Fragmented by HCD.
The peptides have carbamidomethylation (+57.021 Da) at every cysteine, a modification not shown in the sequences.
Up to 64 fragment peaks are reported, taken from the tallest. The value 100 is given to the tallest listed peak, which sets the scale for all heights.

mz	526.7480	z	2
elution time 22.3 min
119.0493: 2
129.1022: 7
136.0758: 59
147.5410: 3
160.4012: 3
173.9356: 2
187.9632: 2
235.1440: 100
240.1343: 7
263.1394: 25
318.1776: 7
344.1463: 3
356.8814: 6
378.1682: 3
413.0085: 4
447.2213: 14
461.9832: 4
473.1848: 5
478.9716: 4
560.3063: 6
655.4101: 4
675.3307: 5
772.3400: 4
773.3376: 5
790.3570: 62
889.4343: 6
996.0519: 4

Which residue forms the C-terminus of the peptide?
N = asparagine.

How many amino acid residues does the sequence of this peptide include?
The peptide has 9 residues.

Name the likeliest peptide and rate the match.
YVDDIQ(+0.98)KGN
Chance of being right: 95%

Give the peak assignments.
136.0758 [Y immonium], 235.1440 [a2], 263.1394 [b2], 318.1776 [y3], 344.1463 [internal-DDI], 378.1682 [b3], 447.2213 [y4], 560.3063 [y5], 675.3307 [y6], 772.3400 [y7-H2O], 773.3376 [y7-NH3], 790.3570 [y7], 889.4343 [y8]

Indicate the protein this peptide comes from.
KN motif and ankyrin repeat domain-containing protein 1 (KANK1, Q14678), residues 48 to 56.

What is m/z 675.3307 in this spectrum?
For m/z 675.3307, the assignment is y6: the last 6 residues (DIQKGN), charge 1+.